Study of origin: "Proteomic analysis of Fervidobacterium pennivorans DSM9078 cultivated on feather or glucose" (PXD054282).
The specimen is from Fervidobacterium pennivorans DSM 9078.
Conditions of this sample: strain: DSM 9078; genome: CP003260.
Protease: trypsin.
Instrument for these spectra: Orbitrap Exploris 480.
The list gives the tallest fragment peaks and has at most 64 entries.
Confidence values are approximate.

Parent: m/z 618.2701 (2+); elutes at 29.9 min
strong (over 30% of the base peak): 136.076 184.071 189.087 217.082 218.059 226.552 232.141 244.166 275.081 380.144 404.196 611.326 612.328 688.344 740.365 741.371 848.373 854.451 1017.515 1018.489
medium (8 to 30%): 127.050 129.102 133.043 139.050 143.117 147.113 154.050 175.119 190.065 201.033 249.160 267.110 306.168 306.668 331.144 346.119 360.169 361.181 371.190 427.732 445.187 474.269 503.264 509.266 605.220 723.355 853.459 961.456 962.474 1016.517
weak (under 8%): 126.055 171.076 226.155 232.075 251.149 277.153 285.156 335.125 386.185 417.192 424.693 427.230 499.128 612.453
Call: GC[+57.0215]GLC[+57.0215]ANVC[+57.0215]PK
Conf.: 99%
Other candidates: none found
Modified residues: carbamidomethylation on C2, carbamidomethylation on C5 and carbamidomethylation on C9 | Molecular formula: C48H82N16O16S3 | Calculated monoisotopic mass: 1234.5257 Da | Precursor mass error: -0.0 ppm | Cleavages seen: 8 of 10 | Source protein: 2-oxoacid:acceptor oxidoreductase, delta subunit, pyruvate/2-ketoisovalerate family (Ferpe_1202, H9UCP7) | Location: 78-88 | Organism: Fervidobacterium pennivorans | Residues whose order the peaks leave open: G1-C2, A6-N7
Peak annotations: 129.10: y1-H2O | 133.04: immonium C(cam) | 147.11: y1 | 190.07: a2 | 218.06: b2 | 226.16: y2-H2O | 244.17: y2 | 275.08: b3 | 285.16: internal-ANV | 331.14: internal-C[+57.0215]GL | 346.12: internal-C[+57.0215]AN | 386.19: y3-H2O | 404.20: y3 | 424.69: y7²⁺ | 445.19: internal-C[+57.0215]ANV | 503.26: y4 | 688.34: y6 | 848.37: y7 | 961.46: y8 | 1018.49: y9